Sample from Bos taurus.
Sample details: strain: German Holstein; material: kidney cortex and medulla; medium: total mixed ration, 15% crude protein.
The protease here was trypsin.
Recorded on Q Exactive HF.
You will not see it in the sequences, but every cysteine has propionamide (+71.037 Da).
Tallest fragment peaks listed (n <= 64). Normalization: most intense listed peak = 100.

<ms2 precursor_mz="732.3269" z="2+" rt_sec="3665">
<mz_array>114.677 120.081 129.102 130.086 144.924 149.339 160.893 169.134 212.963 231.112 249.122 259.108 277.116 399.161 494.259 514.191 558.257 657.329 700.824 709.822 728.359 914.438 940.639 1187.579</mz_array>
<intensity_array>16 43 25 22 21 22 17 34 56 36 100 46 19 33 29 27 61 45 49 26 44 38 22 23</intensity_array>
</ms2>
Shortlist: {"EFGTDWAVYM(+15.99)TK": 0.90}
Precursor error: -3.2 ppm
Backbone bonds with an ion: 5 of 11
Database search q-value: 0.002
Protein's organism: Bos taurus
Residues the ladder does not order: E1-F2, G3-D5, Y9-K12
Fragment ions:
immonium F	120.081
y1-18	129.102
y1-17	130.086
a2	249.122
b2-18	259.108
b2	277.116
y4-64	494.259
y4	558.257
y5	657.329
y6	728.359
y7	914.438